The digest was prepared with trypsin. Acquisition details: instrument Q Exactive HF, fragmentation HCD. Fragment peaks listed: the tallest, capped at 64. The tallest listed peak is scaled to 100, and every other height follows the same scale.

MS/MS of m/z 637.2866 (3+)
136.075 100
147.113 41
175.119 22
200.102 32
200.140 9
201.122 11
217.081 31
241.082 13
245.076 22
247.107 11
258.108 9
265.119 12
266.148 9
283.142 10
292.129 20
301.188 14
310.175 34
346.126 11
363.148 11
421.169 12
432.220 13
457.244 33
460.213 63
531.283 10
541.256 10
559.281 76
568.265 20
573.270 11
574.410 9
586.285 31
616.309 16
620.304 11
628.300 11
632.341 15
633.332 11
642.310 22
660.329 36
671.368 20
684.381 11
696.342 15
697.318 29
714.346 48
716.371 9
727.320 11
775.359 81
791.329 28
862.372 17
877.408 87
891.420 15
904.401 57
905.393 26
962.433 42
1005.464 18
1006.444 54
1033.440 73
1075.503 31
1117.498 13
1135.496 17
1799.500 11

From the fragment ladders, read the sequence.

The precursor, m/z 637.2866 with charge state 3+, has neutral mass 1908.838 Da.

From a start of water plus a proton (19.018), the y ions read from the C-terminal end:
y1 147.113: +128.095 = K
y2 310.175: +163.062 = Y
y3 457.244: +147.069 = F
y4 586.285: +129.041 = E
y5 714.346: +128.061 = Q
y6 877.408: +163.062 = Y
y7 1006.444: +129.036 = E
y8 1135.496: +129.052 = E
Mass difference, last y ion to MH+: 774.35 = residues left unassigned

b series, read from the N-terminus, beginning at a proton (1.007):
b 660.329: +659.322 = residues left unassigned
b 775.359: +115.030 = D
b 904.401: +129.042 = E
b 1033.440: +129.039 = E

From these steps alone: [659.322]DEEYQEFYK.

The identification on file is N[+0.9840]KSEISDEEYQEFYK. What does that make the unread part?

N[+0.9840]KSEIS weighs 659.313, for the gap of 659.322.
Whole peptide: calculated 1908.827 Da, measured 1908.838.

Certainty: good
Peak identities: 136.075 is imm. Y, 147.113 is y(1), 201.122 is IS internal, 217.081 is SE internal, 245.076 is DE internal, 258.108 is QE internal, 292.129 is YQ internal, 310.175 is y(2), 421.169 is EYQ internal, 457.244 is y(3), 586.285 is y(4), 642.310 is b(6)-18, 660.329 is b(6), 696.342 is y(5)-18, 697.318 is y(5)-17, 714.346 is y(5), 775.359 is b(7), 877.408 is y(6), 904.401 is b(8), 1006.444 is y(7), 1033.440 is b(9), 1117.498 is y(8)-18, 1135.496 is y(8)